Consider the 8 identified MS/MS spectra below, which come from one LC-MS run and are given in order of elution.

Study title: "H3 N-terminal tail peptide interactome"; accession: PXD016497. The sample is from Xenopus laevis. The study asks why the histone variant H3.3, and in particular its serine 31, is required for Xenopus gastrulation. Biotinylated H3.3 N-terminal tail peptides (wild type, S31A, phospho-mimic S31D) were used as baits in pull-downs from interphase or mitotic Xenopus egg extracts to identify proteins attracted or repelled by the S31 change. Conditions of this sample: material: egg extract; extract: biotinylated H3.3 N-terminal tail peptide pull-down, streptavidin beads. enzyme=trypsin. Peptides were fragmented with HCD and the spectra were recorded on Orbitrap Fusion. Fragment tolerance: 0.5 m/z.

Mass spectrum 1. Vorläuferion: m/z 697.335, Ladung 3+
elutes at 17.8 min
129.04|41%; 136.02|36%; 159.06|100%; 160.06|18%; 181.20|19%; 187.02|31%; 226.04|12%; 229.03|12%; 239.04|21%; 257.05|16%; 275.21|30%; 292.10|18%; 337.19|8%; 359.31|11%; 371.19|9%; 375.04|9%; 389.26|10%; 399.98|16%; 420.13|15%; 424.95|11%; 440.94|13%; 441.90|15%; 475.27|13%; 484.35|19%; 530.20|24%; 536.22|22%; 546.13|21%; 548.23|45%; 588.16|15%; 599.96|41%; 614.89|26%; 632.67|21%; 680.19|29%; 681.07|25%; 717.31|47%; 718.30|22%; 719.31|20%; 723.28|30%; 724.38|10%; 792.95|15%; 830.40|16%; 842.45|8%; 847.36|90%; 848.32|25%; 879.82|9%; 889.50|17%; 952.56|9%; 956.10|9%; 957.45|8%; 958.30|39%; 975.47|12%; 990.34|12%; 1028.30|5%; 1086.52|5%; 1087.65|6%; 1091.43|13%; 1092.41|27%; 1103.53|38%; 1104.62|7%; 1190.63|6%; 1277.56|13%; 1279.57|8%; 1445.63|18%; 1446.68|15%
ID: SVENNTPASVTTGDPETDKK - strong
Mods: none | Cleavages seen: 9 of 19 | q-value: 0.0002
Peaks accounted for:
129.04|41% [y1-H2O]; 136.02|36% [?]; 159.06|100% [a2]; 160.06|18% [?]; 181.20|19% [?]; 187.02|31% [b2]; 226.04|12% [?]; 229.03|12% [?]; 239.04|21% [?]; 257.05|16% [y2-H2O]; 275.21|30% [y2]; 292.10|18% [?]; 337.19|8% [?]; 359.31|11% [y6++]; 371.19|9% [?]; 375.04|9% [?]; 389.26|10% [?]; 399.98|16% [?]; 420.13|15% [?]; 424.95|11% [?]; 440.94|13% [?]; 441.90|15% [?]; 475.27|13% [?]; 484.35|19% [?]; 530.20|24% [?]; 536.22|22% [?]; 546.13|21% [y10++]; 548.23|45% [?]; 588.16|15% [?]; 599.96|41% [?]; 614.89|26% [?]; 632.67|21% [?]; 680.19|29% [?]; 681.07|25% [?]; 717.31|47% [y6]; 718.30|22% [y6 isotope]; 719.31|20% [?]; 723.28|30% [y14++]; 724.38|10% [?]; 792.95|15% [?]; 830.40|16% [?]; 842.45|8% [?]; 847.36|90% [?]; 848.32|25% [?]; 879.82|9% [?]; 889.50|17% [y8]; 952.56|9% [y18++]; 956.10|9% [?]; 957.45|8% [?]; 958.30|39% [?]; 975.47|12% [?]; 990.34|12% [y9]; 1028.30|5% [?]; 1086.52|5% [?]; 1087.65|6% [?]; 1091.43|13% [y10]; 1092.41|27% [?]; 1103.53|38% [?]; 1104.62|7% [?]; 1190.63|6% [y11]; 1277.56|13% [y12]; 1279.57|8% [?]; 1445.63|18% [y14]; 1446.68|15% [y14 isotope]

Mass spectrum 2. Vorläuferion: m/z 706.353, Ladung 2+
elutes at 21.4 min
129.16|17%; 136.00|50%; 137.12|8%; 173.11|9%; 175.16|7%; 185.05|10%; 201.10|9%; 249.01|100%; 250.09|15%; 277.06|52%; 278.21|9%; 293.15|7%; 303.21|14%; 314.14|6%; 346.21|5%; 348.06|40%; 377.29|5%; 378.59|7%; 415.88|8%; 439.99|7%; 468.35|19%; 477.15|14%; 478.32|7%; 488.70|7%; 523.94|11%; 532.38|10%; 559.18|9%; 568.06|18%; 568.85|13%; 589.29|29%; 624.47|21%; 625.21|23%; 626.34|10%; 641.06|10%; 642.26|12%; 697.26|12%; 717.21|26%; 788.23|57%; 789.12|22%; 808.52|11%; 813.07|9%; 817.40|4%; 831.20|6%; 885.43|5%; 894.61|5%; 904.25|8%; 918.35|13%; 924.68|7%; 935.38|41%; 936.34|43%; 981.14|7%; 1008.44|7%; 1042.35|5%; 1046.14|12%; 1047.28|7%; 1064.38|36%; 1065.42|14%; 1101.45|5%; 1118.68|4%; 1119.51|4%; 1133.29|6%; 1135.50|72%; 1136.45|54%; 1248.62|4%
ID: YLAEFAQGNDRK - very strong
Mods: none | Cleavages seen: 8 of 11 | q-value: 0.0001
Peaks accounted for:
129.16|17% [y1-H2O]; 136.00|50% [?]; 137.12|8% [?]; 173.11|9% [?]; 175.16|7% [?]; 185.05|10% [?]; 201.10|9% [?]; 249.01|100% [a2]; 250.09|15% [?]; 277.06|52% [b2]; 278.21|9% [?]; 293.15|7% [?]; 303.21|14% [y2]; 314.14|6% [?]; 346.21|5% [?]; 348.06|40% [b3]; 377.29|5% [?]; 378.59|7% [?]; 415.88|8% [?]; 439.99|7% [?]; 468.35|19% [y8++]; 477.15|14% [b4]; 478.32|7% [?]; 488.70|7% [?]; 523.94|11% [?]; 532.38|10% [y4]; 559.18|9% [y10-H2O++]; 568.06|18% [y10++]; 568.85|13% [?]; 589.29|29% [y5]; 624.47|21% [?]; 625.21|23% [?]; 626.34|10% [?]; 641.06|10% [?]; 642.26|12% [?]; 697.26|12% [precursor-H2O++]; 717.21|26% [y6]; 788.23|57% [y7]; 789.12|22% [y7 isotope]; 808.52|11% [?]; 813.07|9% [?]; 817.40|4% [?]; 831.20|6% [?]; 885.43|5% [?]; 894.61|5% [?]; 904.25|8% [?]; 918.35|13% [y8-NH3]; 924.68|7% [?]; 935.38|41% [y8]; 936.34|43% [?]; 981.14|7% [?]; 1008.44|7% [?]; 1042.35|5% [?]; 1046.14|12% [?]; 1047.28|7% [?]; 1064.38|36% [y9]; 1065.42|14% [y9 isotope]; 1101.45|5% [?]; 1118.68|4% [?]; 1119.51|4% [?]; 1133.29|6% [?]; 1135.50|72% [y10]; 1136.45|54% [y10 isotope]; 1248.62|4% [?]

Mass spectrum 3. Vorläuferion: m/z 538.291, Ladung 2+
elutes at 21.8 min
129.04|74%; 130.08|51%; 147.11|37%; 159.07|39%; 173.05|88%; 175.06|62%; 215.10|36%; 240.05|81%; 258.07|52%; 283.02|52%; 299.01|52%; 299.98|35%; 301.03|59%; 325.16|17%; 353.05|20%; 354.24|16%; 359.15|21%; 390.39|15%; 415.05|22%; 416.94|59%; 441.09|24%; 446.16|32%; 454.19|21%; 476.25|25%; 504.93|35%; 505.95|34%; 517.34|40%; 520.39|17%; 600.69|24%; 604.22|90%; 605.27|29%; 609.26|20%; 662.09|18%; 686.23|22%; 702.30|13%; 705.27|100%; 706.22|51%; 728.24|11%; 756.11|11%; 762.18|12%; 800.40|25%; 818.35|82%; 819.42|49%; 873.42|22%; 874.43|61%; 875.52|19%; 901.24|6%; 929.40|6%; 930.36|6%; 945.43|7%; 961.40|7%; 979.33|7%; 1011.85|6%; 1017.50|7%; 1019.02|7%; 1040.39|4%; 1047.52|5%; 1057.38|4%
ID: EQLTSASAIR - very strong
Mods: none | Cleavages seen: 7 of 9 | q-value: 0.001
Peaks accounted for:
129.04|74% [?]; 130.08|51% [?]; 147.11|37% [?]; 159.07|39% [?]; 173.05|88% [?]; 175.06|62% [y1]; 215.10|36% [?]; 240.05|81% [b2-H2O]; 258.07|52% [b2]; 283.02|52% [?]; 299.01|52% [?]; 299.98|35% [?]; 301.03|59% [?]; 325.16|17% [?]; 353.05|20% [b3-H2O]; 354.24|16% [?]; 359.15|21% [y3]; 390.39|15% [?]; 415.05|22% [?]; 416.94|59% [?]; 441.09|24% [?]; 446.16|32% [y4]; 454.19|21% [b4-H2O]; 476.25|25% [?]; 504.93|35% [?]; 505.95|34% [?]; 517.34|40% [y5]; 520.39|17% [?]; 600.69|24% [?]; 604.22|90% [y6]; 605.27|29% [y6 isotope]; 609.26|20% [?]; 662.09|18% [?]; 686.23|22% [?]; 702.30|13% [?]; 705.27|100% [y7]; 706.22|51% [y7 isotope]; 728.24|11% [?]; 756.11|11% [?]; 762.18|12% [?]; 800.40|25% [y8-H2O]; 818.35|82% [y8]; 819.42|49% [y8 isotope]; 873.42|22% [?]; 874.43|61% [?]; 875.52|19% [?]; 901.24|6% [b9]; 929.40|6% [y9-NH3]; 930.36|6% [?]; 945.43|7% [?]; 961.40|7% [?]; 979.33|7% [?]; 1011.85|6% [?]; 1017.50|7% [?]; 1019.02|7% [?]; 1040.39|4% [?]; 1047.52|5% [?]; 1057.38|4% [?]

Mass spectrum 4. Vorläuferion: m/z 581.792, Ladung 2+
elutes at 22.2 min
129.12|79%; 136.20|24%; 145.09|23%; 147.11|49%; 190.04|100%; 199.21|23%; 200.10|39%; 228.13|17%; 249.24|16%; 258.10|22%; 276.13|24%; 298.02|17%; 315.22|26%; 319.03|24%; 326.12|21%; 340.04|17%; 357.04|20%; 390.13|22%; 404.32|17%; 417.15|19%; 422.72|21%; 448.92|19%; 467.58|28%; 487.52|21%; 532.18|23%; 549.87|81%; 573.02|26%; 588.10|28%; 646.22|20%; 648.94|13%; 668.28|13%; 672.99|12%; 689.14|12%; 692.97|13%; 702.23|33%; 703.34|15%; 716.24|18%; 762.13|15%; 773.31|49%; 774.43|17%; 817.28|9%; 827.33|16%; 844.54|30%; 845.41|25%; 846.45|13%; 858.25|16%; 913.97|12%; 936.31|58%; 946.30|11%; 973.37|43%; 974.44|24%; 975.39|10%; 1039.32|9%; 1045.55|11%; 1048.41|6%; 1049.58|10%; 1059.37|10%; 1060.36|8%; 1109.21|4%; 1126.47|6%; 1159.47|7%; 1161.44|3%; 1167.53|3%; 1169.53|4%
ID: [Acetyl]-M[Oxidation]EAANALKEK - very strong
Mods: acetylation on the N-terminus and oxidation on M1 | Cleavages seen: 9 of 9 | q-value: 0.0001
Peaks accounted for:
129.12|79% [y1-H2O]; 136.20|24% [?]; 145.09|23% [?]; 147.11|49% [y1]; 190.04|100% [b1]; 199.21|23% [?]; 200.10|39% [?]; 228.13|17% [?]; 249.24|16% [?]; 258.10|22% [y2-H2O]; 276.13|24% [y2]; 298.02|17% [?]; 315.22|26% [?]; 319.03|24% [b2]; 326.12|21% [?]; 340.04|17% [?]; 357.04|20% [?]; 390.13|22% [b3]; 404.32|17% [y3]; 417.15|19% [?]; 422.72|21% [y8++]; 448.92|19% [?]; 467.58|28% [?]; 487.52|21% [y9++]; 532.18|23% [?]; 549.87|81% [?]; 573.02|26% [precursor-H2O++]; 588.10|28% [y5]; 646.22|20% [b6]; 648.94|13% [?]; 668.28|13% [?]; 672.99|12% [?]; 689.14|12% [?]; 692.97|13% [?]; 702.23|33% [y6]; 703.34|15% [y6 isotope]; 716.24|18% [?]; 762.13|15% [?]; 773.31|49% [y7]; 774.43|17% [y7 isotope]; 817.28|9% [?]; 827.33|16% [y8-NH3]; 844.54|30% [y8]; 845.41|25% [?]; 846.45|13% [?]; 858.25|16% [?]; 913.97|12% [?]; 936.31|58% [?]; 946.30|11% [?]; 973.37|43% [y9]; 974.44|24% [y9 isotope]; 975.39|10% [?]; 1039.32|9% [?]; 1045.55|11% [?]; 1048.41|6% [?]; 1049.58|10% [?]; 1059.37|10% [?]; 1060.36|8% [?]; 1109.21|4% [?]; 1126.47|6% [?]; 1159.47|7% [?]; 1161.44|3% [?]; 1167.53|3% [?]; 1169.53|4% [?]

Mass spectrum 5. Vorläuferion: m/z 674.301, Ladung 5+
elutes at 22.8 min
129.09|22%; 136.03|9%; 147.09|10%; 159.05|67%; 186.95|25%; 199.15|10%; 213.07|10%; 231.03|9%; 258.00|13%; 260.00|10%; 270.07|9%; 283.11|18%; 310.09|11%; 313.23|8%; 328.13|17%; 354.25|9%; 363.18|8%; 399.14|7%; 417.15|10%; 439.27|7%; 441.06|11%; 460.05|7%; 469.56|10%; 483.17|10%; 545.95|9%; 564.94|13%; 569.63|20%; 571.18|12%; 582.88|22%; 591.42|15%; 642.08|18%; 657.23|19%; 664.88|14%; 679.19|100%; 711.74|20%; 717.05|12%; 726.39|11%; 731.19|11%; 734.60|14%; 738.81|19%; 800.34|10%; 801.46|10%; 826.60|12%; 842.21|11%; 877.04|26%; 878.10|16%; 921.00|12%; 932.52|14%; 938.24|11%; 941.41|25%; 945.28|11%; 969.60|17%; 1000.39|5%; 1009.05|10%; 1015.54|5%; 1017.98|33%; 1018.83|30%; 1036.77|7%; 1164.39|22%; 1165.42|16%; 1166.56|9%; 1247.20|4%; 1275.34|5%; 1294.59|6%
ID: SVTEPTEMQESNPGQAEMKEPETEHAHSEK - very strong
Mods: none | Cleavages seen: 12 of 29 | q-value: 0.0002
Peaks accounted for:
129.09|22% [y1-H2O]; 136.03|9% [?]; 147.09|10% [y1]; 159.05|67% [a2]; 186.95|25% [b2]; 199.15|10% [?]; 213.07|10% [?]; 231.03|9% [?]; 258.00|13% [?]; 260.00|10% [?]; 270.07|9% [b3-H2O]; 283.11|18% [?]; 310.09|11% [?]; 313.23|8% [?]; 328.13|17% [?]; 354.25|9% [?]; 363.18|8% [y3]; 399.14|7% [b4-H2O]; 417.15|10% [b4]; 439.27|7% [?]; 441.06|11% [?]; 460.05|7% [?]; 469.56|10% [?]; 483.17|10% [y4-NH3]; 545.95|9% [?]; 564.94|13% [?]; 569.63|20% [?]; 571.18|12% [y5]; 582.88|22% [y10++]; 591.42|15% [?]; 642.08|18% [?]; 657.23|19% [?]; 664.88|14% [?]; 679.19|100% [y18+++]; 711.74|20% [?]; 717.05|12% [?]; 726.39|11% [b7-H2O]; 731.19|11% [?]; 734.60|14% [?]; 738.81|19% [?]; 800.34|10% [?]; 801.46|10% [?]; 826.60|12% [?]; 842.21|11% [?]; 877.04|26% [y15++]; 878.10|16% [?]; 921.00|12% [?]; 932.52|14% [?]; 938.24|11% [y8]; 941.41|25% [y16++]; 945.28|11% [?]; 969.60|17% [y17++]; 1000.39|5% [?]; 1009.05|10% [?]; 1015.54|5% [?]; 1017.98|33% [y18++]; 1018.83|30% [?]; 1036.77|7% [?]; 1164.39|22% [y10]; 1165.42|16% [y10 isotope]; 1166.56|9% [?]; 1247.20|4% [y22++]; 1275.34|5% [?]; 1294.59|6% [?]

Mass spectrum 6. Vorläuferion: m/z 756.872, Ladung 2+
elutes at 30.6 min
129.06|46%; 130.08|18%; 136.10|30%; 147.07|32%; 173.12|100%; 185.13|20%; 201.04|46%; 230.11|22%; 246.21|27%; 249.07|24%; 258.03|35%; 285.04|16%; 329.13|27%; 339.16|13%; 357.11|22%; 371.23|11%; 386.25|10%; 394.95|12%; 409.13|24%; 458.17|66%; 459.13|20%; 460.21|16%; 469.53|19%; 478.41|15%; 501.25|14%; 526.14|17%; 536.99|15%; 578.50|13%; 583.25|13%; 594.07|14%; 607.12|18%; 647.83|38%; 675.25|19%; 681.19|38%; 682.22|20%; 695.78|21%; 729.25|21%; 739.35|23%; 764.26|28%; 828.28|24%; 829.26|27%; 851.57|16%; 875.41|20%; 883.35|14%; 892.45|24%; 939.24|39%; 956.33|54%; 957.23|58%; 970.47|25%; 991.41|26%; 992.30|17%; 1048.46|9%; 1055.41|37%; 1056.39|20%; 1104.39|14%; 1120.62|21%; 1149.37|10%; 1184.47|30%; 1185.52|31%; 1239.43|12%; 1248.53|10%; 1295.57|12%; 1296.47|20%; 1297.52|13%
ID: SLQEVQM[Oxidation]SNAYVK - very strong
Mods: oxidation on M7 | Cleavages seen: 9 of 12 | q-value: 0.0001
Peaks accounted for:
129.06|46% [y1-H2O]; 130.08|18% [?]; 136.10|30% [Imm-Y]; 147.07|32% [y1]; 173.12|100% [a2]; 185.13|20% [?]; 201.04|46% [b2]; 230.11|22% [?]; 246.21|27% [y2]; 249.07|24% [?]; 258.03|35% [?]; 285.04|16% [?]; 329.13|27% [b3]; 339.16|13% [?]; 357.11|22% [?]; 371.23|11% [?]; 386.25|10% [?]; 394.95|12% [?]; 409.13|24% [y3]; 458.17|66% [b4]; 459.13|20% [b4 isotope]; 460.21|16% [?]; 469.53|19% [?]; 478.41|15% [?]; 501.25|14% [?]; 526.14|17% [?]; 536.99|15% [?]; 578.50|13% [?]; 583.25|13% [?]; 594.07|14% [?]; 607.12|18% [?]; 647.83|38% [y11-H2O++]; 675.25|19% [?]; 681.19|38% [y6]; 682.22|20% [y6 isotope]; 695.78|21% [?]; 729.25|21% [?]; 739.35|23% [?]; 764.26|28% [?]; 828.28|24% [y7]; 829.26|27% [?]; 851.57|16% [?]; 875.41|20% [?]; 883.35|14% [?]; 892.45|24% [?]; 939.24|39% [?]; 956.33|54% [y8]; 957.23|58% [?]; 970.47|25% [?]; 991.41|26% [?]; 992.30|17% [?]; 1048.46|9% [?]; 1055.41|37% [y9]; 1056.39|20% [y9 isotope]; 1104.39|14% [b10]; 1120.62|21% [?]; 1149.37|10% [?]; 1184.47|30% [y10]; 1185.52|31% [?]; 1239.43|12% [?]; 1248.53|10% [?]; 1295.57|12% [?]; 1296.47|20% [?]; 1297.52|13% [?]

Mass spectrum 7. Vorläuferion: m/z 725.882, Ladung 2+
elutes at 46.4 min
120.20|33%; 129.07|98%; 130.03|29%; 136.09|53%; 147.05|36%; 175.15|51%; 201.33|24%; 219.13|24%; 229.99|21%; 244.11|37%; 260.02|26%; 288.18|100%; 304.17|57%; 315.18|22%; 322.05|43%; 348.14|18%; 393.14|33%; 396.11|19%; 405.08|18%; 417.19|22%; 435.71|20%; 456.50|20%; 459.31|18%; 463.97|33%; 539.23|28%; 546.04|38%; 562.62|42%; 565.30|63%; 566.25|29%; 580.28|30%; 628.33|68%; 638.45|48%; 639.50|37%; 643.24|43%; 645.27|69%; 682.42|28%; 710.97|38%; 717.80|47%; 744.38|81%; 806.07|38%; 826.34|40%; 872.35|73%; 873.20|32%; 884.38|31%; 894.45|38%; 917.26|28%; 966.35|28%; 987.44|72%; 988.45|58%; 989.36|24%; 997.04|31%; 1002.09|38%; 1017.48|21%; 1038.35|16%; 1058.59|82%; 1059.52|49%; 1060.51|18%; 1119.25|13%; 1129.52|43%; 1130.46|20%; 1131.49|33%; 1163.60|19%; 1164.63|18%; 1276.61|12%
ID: SSFAADKVVEEIR - very strong
Mods: none | Cleavages seen: 10 of 12 | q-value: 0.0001
Peaks accounted for:
120.20|33% [Imm-F]; 129.07|98% [?]; 130.03|29% [?]; 136.09|53% [?]; 147.05|36% [a2]; 175.15|51% [y1 or b2]; 201.33|24% [?]; 219.13|24% [?]; 229.99|21% [?]; 244.11|37% [?]; 260.02|26% [?]; 288.18|100% [y2]; 304.17|57% [?]; 315.18|22% [?]; 322.05|43% [b3]; 348.14|18% [?]; 393.14|33% [b4]; 396.11|19% [?]; 405.08|18% [?]; 417.19|22% [y3]; 435.71|20% [?]; 456.50|20% [?]; 459.31|18% [?]; 463.97|33% [b5]; 539.23|28% [?]; 546.04|38% [y4]; 562.62|42% [?]; 565.30|63% [y10++]; 566.25|29% [?]; 580.28|30% [?]; 628.33|68% [?]; 638.45|48% [?]; 639.50|37% [?]; 643.24|43% [?]; 645.27|69% [y5]; 682.42|28% [y12++]; 710.97|38% [?]; 717.80|47% [?]; 744.38|81% [y6]; 806.07|38% [?]; 826.34|40% [?]; 872.35|73% [y7]; 873.20|32% [y7 isotope]; 884.38|31% [?]; 894.45|38% [?]; 917.26|28% [?]; 966.35|28% [?]; 987.44|72% [y8]; 988.45|58% [y8 isotope]; 989.36|24% [?]; 997.04|31% [?]; 1002.09|38% [?]; 1017.48|21% [b10-NH3]; 1038.35|16% [?]; 1058.59|82% [y9]; 1059.52|49% [y9 isotope]; 1060.51|18% [?]; 1119.25|13% [?]; 1129.52|43% [y10]; 1130.46|20% [y10 isotope]; 1131.49|33% [?]; 1163.60|19% [b11]; 1164.63|18% [?]; 1276.61|12% [y11 or b12]

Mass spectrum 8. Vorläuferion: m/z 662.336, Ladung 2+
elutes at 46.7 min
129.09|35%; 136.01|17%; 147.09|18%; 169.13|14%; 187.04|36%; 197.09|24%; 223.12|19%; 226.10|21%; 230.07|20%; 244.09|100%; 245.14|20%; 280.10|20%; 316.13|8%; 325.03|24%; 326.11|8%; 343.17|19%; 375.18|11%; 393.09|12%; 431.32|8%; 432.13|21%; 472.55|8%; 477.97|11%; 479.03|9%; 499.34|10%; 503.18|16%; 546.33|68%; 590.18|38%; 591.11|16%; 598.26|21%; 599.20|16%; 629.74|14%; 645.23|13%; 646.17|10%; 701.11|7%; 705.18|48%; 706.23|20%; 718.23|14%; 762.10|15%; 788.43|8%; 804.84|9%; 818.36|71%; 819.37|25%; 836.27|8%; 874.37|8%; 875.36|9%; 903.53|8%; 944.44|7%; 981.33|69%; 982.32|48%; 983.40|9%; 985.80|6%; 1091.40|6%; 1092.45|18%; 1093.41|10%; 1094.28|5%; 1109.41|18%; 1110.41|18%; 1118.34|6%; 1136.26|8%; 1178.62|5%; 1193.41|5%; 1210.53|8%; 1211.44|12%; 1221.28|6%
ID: LTQYLDSAGMPK - very strong
Mods: none | Cleavages seen: 11 of 11 | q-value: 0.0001
Peaks accounted for:
129.09|35% [y1-H2O]; 136.01|17% [Imm-Y]; 147.09|18% [y1]; 169.13|14% [?]; 187.04|36% [a2]; 197.09|24% [b2-H2O]; 223.12|19% [?]; 226.10|21% [y2-H2O]; 230.07|20% [?]; 244.09|100% [y2]; 245.14|20% [?]; 280.10|20% [?]; 316.13|8% [?]; 325.03|24% [b3-H2O]; 326.11|8% [?]; 343.17|19% [b3]; 375.18|11% [y3]; 393.09|12% [?]; 431.32|8% [?]; 432.13|21% [y4]; 472.55|8% [?]; 477.97|11% [?]; 479.03|9% [?]; 499.34|10% [?]; 503.18|16% [y5]; 546.33|68% [y10-H2O++]; 590.18|38% [y6]; 591.11|16% [y6 isotope]; 598.26|21% [?]; 599.20|16% [?]; 629.74|14% [?]; 645.23|13% [?]; 646.17|10% [?]; 701.11|7% [?]; 705.18|48% [y7]; 706.23|20% [y7 isotope]; 718.23|14% [?]; 762.10|15% [?]; 788.43|8% [?]; 804.84|9% [?]; 818.36|71% [y8]; 819.37|25% [y8 isotope]; 836.27|8% [?]; 874.37|8% [b8-H2O]; 875.36|9% [b8-NH3]; 903.53|8% [?]; 944.44|7% [?]; 981.33|69% [y9]; 982.32|48% [y9 isotope]; 983.40|9% [?]; 985.80|6% [?]; 1091.40|6% [y10-H2O]; 1092.45|18% [y10-NH3]; 1093.41|10% [y10-NH3 isotope]; 1094.28|5% [?]; 1109.41|18% [y10]; 1110.41|18% [?]; 1118.34|6% [?]; 1136.26|8% [?]; 1178.62|5% [?]; 1193.41|5% [y11-NH3]; 1210.53|8% [y11]; 1211.44|12% [?]; 1221.28|6% [?]